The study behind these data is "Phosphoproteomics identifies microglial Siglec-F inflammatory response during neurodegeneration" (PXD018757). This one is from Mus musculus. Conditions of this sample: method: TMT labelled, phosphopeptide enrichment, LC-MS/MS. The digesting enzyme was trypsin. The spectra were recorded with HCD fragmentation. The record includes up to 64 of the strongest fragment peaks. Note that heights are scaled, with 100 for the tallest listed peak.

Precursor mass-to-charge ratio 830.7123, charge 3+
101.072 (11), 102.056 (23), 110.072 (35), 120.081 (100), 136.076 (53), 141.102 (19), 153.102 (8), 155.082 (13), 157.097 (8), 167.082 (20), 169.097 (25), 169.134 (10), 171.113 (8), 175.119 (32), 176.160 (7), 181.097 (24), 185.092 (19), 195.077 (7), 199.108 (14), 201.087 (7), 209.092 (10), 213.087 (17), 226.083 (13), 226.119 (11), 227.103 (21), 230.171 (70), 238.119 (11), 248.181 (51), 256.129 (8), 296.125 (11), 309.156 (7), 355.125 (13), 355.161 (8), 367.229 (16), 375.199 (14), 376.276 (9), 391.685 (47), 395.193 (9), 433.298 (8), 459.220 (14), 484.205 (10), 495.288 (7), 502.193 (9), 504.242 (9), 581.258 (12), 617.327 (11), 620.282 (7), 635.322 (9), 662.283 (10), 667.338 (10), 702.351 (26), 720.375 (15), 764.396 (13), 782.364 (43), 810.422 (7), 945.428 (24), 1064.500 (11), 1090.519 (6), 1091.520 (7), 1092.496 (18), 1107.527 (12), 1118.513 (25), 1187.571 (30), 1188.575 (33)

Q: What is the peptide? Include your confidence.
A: [+229.1629]-HGAGDDYFIPS[+79.9663]QEFLEAER
Estimated probability: 99%

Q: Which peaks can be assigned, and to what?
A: {"101.072": "imm(Q)", "102.056": "imm(E)", "110.072": "imm(H)", "120.081": "imm(F)", "136.076": "imm(Y)", "175.119": "y1", "201.087": "internal EA", "230.171": "whole tag", "367.229": "b1", "375.199": "y3", "391.685": "b6++", "495.288": "b3", "504.242": "y4", "617.327": "y5", "667.338": "b5", "764.396": "y6", "782.364": "b6", "945.428": "b7", "1064.500": "a8", "1090.519": "y9-H3PO4", "1091.520": "y9-H3PO4 M+1", "1092.496": "b8", "1187.571": "b9-H2O", "1188.575": "b9-H2O M+1"}

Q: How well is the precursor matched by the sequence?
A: That is an error of +1.9 ppm, since the calculated m/z is 830.7107.

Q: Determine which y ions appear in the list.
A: y1, y3, y4, y5 and y6.